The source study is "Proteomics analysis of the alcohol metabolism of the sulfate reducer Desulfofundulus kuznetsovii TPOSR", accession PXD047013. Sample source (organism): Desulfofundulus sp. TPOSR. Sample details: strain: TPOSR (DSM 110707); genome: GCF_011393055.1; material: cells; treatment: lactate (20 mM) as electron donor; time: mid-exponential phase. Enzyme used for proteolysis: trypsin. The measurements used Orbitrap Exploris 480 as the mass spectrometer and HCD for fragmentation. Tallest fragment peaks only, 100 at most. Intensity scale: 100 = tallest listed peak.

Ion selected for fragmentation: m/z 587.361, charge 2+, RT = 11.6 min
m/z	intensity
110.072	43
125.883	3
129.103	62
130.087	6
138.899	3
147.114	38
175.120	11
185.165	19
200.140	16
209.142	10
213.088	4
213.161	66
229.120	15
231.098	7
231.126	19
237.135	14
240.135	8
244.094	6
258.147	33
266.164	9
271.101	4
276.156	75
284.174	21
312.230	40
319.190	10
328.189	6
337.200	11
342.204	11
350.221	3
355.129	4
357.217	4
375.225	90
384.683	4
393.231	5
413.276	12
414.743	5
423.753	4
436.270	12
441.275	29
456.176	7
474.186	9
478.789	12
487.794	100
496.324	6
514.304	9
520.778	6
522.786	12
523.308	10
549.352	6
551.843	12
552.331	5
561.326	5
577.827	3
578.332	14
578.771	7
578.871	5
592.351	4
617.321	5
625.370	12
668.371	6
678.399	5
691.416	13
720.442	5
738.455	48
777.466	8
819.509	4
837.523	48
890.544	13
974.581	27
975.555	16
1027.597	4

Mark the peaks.
y1 = 147.114, y2 = 284.174, y4 = 496.324, y5 = 625.370, y6 = 738.455, y7 = 837.523, y8 = 974.581, y8²⁺ = 487.794, y9²⁺ = 551.843, b2 = 200.140, b3 = 337.200, b4 = 436.270, b5 = 549.352, b6 = 678.399, b7 = 777.466, b8 = 890.544, b9 = 1027.597, b9²⁺ = 514.304, y1-H2O = 129.103, y1-NH3 = 130.087, y2-H2O = 266.164, y6-H2O = 720.442, y7-H2O = 819.509, y8-H2O²⁺ = 478.789, b3-H2O = 319.190, int(VL-CO) = 185.165, int(HV-CO) = 209.142, int(VL) = 213.161, int(EV) = 229.120, int(HV) = 237.135, int(VLE) = 342.204, int(HVL) = 350.221, int(VLEV) = 441.275, immonium H = 110.072

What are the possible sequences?
1. AKHVLEVLHK [99%]

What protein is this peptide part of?
Uncharacterized protein (SAMN02745219_02334, A0A1M6II45, Desulfofundulus thermosubterraneus), residues 91 to 100.

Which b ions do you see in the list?
b2, b3, b4, b5, b6, b7, b8 and b9.

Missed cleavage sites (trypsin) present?
The enzyme failed to cut after K2, giving a count of 1.